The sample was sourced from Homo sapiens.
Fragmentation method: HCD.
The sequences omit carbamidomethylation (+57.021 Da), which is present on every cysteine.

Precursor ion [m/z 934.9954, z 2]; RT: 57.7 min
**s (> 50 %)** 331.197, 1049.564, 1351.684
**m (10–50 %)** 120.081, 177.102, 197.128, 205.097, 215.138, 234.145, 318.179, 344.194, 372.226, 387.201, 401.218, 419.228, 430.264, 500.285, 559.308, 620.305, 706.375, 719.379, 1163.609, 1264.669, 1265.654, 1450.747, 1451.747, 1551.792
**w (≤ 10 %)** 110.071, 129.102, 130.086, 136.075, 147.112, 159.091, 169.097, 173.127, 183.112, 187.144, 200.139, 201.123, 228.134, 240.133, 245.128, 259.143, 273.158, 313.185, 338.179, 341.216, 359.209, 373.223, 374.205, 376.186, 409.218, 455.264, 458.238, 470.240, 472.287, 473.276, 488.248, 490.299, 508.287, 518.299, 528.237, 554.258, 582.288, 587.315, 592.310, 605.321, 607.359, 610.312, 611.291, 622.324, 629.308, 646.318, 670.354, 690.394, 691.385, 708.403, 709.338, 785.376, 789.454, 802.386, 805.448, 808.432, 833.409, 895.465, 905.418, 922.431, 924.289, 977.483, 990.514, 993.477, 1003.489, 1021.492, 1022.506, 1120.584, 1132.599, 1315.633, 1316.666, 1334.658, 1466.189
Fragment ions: {"y1": 147.112, "y2": 234.145, "y3": 331.197, "y4": 430.264, "y5": 559.308, "y7": 805.448, "y9": 1049.564, "y11": 1264.669, "y12": 1351.684, "y13": 1450.747, "y14": 1551.792, "b2": 205.097, "b3": 318.179, "b4": 419.228, "b5": 518.299, "b6": 605.321, "b7": 706.375, "b11": 1163.609, "y1-H2O": 129.102, "y1-NH3": 130.086, "y3-H2O": 313.185, "y12-NH3": 1334.658, "b4-H2O": 401.218, "b5-H2O": 500.285, "b6-H2O": 587.315, "a2": 177.102, "a5": 490.299, "internal TV-CO": 173.127, "internal TV-H2O": 183.112, "internal LT-CO": 187.144, "internal VP": 197.128, "internal TV": 201.123, "internal LT": 215.138, "internal PF": 245.128, "internal PFV": 344.194, "internal VFE": 376.186, "internal NPFV": 458.238, "internal PFVFE": 620.305, "internal PFVFEV": 719.379, "Imm-F": 120.081, "y13 iso1": 1451.747}
Interpretation: GFLTVSTNPFVFEVPSK
Confidence in the match: 0.99
Elemental formula: C89H133N19O25
Monoisotopic mass: 1867.9720 Da
Precursor error: +2.3 ppm
Share of listed intensity explained: 73%
Source protein: 4-galactosyl-N-acetylglucosaminide 3-alpha-L-fucosyltransferase 9 (FUT9, Q9Y231)
Residues: 169-185
Protein's organism: Homo sapiens
Order taken from the database: G1-F2, P9-F10